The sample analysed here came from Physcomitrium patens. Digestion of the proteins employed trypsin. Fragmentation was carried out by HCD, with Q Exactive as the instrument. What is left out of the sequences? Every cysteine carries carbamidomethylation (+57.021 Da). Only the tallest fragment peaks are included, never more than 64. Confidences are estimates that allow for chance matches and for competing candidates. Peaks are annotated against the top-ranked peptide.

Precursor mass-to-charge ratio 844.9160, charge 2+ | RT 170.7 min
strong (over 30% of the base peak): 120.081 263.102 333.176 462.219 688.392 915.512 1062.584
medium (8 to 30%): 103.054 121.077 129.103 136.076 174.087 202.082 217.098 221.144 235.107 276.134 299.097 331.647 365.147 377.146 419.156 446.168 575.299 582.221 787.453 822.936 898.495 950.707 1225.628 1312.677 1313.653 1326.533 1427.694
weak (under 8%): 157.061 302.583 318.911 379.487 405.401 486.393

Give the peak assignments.
333.176,y3
462.219,y4
575.299,y5
688.392,y6
787.453,y7
915.512,y8
1062.584,y9
1225.628,y10
1312.677,y11
263.102,b2
377.146,b3
129.103,y1-H2O
898.495,y8-NH3
446.168,b4-H2O
235.107,a2
174.087,internal NS-CO
202.082,internal NS
276.134,internal FQ
365.147,internal NSY
120.081,imm. F
136.076,imm. Y

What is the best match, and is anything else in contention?
FDNSYFQVLLEGEK [secure, 99%]